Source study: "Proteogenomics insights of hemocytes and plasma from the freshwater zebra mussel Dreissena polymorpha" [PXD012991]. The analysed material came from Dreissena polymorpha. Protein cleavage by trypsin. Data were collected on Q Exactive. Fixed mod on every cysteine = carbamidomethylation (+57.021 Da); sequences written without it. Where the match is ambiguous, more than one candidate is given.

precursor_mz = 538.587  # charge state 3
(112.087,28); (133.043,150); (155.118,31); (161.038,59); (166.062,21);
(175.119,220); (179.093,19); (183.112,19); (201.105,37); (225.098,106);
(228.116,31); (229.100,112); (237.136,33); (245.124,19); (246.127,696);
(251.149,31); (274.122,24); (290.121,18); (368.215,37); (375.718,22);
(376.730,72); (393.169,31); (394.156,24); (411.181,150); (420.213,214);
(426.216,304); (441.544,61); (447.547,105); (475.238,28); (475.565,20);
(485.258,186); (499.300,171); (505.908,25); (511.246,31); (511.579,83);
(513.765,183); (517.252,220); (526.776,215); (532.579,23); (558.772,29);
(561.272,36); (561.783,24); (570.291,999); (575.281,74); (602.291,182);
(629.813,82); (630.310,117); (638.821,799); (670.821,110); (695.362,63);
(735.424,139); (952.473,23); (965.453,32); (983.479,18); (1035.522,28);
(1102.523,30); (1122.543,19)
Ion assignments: {"y1+ +R": 175.119, "y4+ +PVQ": 499.300, "y6++ +PR": 376.730, "y8++ +GC": 485.258, "y9++ +M(+15.99)": 558.772, "y10++ +S": 602.291, "y11++ +H": 670.821, "y11+++": 447.547, "b2+ +CL": 274.122, "b3+ +H": 411.181, "y6-NH3+": 735.424, "y6-NH3++": 368.215, "y8-NH3+": 952.473, "y9-CH4SO++": 526.776, "y10-CH4SO++": 570.291, "y11-CH4SO++": 638.821, "b3-H2O+": 393.169, "a1+": 133.043, "a2+": 246.127, "prec-CH4SO+++": 517.252, "prec-H2O+++": 532.579, "internal-CPRP": 511.246, "immonium R-NH3": 112.087}
Shortlist: {"CLHSM(+15.99)GCPRPVQR": "99%"}
Calculated mass: 1612.7385 Da
Explained intensity: 70%
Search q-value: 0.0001
Source protein: phosphoenolpyruvate carboxykinase (GTP) (DPMN_174514, A0A9D4E6I1)
Precursor neutral mass: 1612.739 Da
Residues the ladder does not order: C1-L2, G6-C7, P8-R9, P10-Q12